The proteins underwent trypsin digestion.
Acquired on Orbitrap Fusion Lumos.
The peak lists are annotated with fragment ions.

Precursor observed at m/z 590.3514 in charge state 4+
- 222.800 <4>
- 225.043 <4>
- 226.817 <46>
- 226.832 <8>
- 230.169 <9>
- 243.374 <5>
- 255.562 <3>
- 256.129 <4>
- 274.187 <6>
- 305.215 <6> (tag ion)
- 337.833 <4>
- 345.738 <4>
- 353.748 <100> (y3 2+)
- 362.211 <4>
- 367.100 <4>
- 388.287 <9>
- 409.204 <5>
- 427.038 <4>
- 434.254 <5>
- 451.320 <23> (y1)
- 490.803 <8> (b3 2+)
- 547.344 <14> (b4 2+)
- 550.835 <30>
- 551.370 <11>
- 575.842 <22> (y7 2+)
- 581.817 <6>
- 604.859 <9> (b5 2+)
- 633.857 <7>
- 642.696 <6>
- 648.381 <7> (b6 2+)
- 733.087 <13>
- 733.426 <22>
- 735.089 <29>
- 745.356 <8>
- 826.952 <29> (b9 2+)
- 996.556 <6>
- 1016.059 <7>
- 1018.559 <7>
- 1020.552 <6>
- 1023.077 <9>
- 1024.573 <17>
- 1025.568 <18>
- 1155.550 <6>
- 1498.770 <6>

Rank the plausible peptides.
[TMTpro]-NEK[TMTpro]LN[Deamidated]SLEDVRK[TMTpro] (prob. 98%)

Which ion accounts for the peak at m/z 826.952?
You are looking at b9 2+ at m/z 826.952, which corresponds to the first 9 residues (NEKLNSLED), charge 2+.

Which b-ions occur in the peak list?
b3, b4, b5, b6 and b9.

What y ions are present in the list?
y1, y3 and y7.